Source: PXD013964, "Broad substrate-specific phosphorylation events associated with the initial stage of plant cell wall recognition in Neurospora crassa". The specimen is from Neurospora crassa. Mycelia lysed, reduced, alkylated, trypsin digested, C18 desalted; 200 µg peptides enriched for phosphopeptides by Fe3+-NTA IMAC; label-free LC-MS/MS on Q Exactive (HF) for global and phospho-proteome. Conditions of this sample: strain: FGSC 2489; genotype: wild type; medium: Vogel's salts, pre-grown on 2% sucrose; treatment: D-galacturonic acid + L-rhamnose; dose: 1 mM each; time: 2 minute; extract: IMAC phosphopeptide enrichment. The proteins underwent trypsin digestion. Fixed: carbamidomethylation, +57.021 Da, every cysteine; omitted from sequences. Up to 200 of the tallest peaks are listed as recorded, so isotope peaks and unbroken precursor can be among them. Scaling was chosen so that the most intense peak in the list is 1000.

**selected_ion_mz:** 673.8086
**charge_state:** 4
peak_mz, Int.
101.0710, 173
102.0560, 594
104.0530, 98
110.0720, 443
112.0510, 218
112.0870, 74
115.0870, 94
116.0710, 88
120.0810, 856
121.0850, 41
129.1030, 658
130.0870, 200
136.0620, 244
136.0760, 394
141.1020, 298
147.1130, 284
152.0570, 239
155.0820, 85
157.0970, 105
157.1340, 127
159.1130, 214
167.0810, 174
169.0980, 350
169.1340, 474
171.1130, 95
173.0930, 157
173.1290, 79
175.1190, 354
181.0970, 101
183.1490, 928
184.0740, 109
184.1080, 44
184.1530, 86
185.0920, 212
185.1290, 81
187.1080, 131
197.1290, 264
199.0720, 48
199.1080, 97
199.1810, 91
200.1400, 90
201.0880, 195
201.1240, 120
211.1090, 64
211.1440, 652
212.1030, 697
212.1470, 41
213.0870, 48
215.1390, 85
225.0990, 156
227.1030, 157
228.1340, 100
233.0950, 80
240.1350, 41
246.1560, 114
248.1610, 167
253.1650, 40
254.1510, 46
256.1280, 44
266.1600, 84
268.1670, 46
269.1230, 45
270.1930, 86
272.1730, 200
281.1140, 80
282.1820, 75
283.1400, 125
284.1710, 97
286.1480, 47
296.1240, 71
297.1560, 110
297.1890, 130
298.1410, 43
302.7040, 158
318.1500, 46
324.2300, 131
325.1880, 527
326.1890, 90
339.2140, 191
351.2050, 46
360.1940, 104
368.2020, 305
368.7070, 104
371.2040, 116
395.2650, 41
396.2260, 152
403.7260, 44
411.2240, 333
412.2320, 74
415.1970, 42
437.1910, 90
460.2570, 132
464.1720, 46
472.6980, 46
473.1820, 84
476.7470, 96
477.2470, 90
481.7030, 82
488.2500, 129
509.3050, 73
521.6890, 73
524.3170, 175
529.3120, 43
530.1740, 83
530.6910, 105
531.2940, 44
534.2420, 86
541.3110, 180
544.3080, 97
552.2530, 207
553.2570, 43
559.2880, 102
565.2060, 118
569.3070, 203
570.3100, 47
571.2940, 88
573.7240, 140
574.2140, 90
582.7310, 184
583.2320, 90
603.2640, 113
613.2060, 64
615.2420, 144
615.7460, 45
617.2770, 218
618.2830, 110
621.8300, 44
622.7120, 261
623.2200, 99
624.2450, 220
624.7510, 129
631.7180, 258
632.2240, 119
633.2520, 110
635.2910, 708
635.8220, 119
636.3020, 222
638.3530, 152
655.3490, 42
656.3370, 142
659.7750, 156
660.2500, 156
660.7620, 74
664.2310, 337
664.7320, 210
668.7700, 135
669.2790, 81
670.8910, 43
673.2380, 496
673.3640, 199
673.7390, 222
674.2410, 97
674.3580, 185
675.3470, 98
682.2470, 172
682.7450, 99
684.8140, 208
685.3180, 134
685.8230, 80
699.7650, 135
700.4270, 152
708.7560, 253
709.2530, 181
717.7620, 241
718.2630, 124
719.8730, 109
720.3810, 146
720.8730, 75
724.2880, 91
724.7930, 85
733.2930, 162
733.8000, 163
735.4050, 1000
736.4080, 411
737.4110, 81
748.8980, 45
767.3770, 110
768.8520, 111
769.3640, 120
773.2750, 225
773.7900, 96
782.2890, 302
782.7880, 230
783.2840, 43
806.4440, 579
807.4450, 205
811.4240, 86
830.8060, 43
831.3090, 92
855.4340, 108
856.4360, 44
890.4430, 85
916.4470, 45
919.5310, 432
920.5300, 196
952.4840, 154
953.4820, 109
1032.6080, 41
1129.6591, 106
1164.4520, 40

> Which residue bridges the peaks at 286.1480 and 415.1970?
Here the gap is 129.0490, a match for glutamate (E) with its residue mass of 129.0426.

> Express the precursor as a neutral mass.
2691.205 Da, the result of (m/z minus 1.00728) times 4.

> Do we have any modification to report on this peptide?
Yes, this peptide carries phosphorylation on T5.

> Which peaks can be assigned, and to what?
a(1) = 102.0560 | H immonium = 110.0720 | R-NH3 immonium = 112.0870 | y(2)-NH3++ = 116.0710 | y(1)-H2O = 129.1030 | y(1)-NH3 = 130.0870 | Y immonium = 136.0760 | y(1) = 147.1130 | y(2) = 248.1610 | b(2)-NH3 = 269.1230 | int(IAP) = 282.1820 | int(APN) = 283.1400 | b(2) = 286.1480 | int(AEP) = 298.1410 | b(5)-H3PO4++ = 318.1500 | int(PLI) = 324.2300 | int(PNI) = 325.1880 | int(PNI) 13C = 326.1890 | y(6)++ = 368.2020 | y(6)++ 13C = 368.7070 | int(PLIA) = 395.2650 | int(IAPN) = 396.2260 | y(7)++ = 403.7260 | y(3) = 411.2240 | b(3) = 415.1970 | b(7)-H2O++ = 464.1720 | b(7)++ = 473.1820 | b(8)-H3PO4++ = 481.7030 | int(PNIY) = 488.2500 | b(8)-H2O++ = 521.6890 | y(4) = 524.3170 | int(PDDSD) = 530.1740 | b(8)++ = 530.6910 | b(4)-H2O = 534.2420 | b(4) = 552.2530 | b(4) 13C = 553.2570 | b(9)-H2O++ = 565.2060 | b(9)++ = 574.2140 | b(10)-H3PO4++ = 582.7310 | b(10)-H3PO4++ 13C = 583.2320 | b(10)-H2O++ = 622.7120 | b(10)++ = 631.7180 | b(10)++ 13C = 632.2240 | b(11)-H3PO4++ = 633.2520 | b(5)-H3PO4 = 635.2910 | y(5) = 638.3530 | b(12)-H3PO4++ = 668.7700 | b(11)++ = 682.2470 | b(11)++ 13C = 682.7450 | b(12)-H2O++ = 708.7560 | b(12)-H2O++ 13C = 709.2530 | b(12)++ = 717.7620 | b(12)++ 13C = 718.2630 | b(13)-H3PO4++ = 733.2930 | b(13)-H3PO4++ 13C = 733.8000 | y(6) = 735.4050 | y(6) 13C = 736.4080 | y(6) 13C2 = 737.4110 | b(13)-H2O++ = 773.2750 | b(13)++ = 782.2890 | b(13)++ 13C = 782.7880 | b(13)++ 13C2 = 783.2840 | y(7) = 806.4440 | y(7) 13C = 807.4450 | b(14)++ = 830.8060 | y(8) = 919.5310 | y(8) 13C = 920.5300 | y(9) = 1032.6080 | y(10) = 1129.6591 | b(10)-H3PO4 = 1164.4520

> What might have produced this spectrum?
1) EREHT(ph)PDDSDTAEPLIAPNIYTK - strong, 95%

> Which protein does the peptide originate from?
E3 ubiquitin-protein ligase (ubr1, Q7SGT6), residues 497 to 519.

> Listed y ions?
y1, y2, y3, y4, y5, y6, y7, y8, y9 and y10.

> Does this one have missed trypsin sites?
Count: 1. Location: after R2.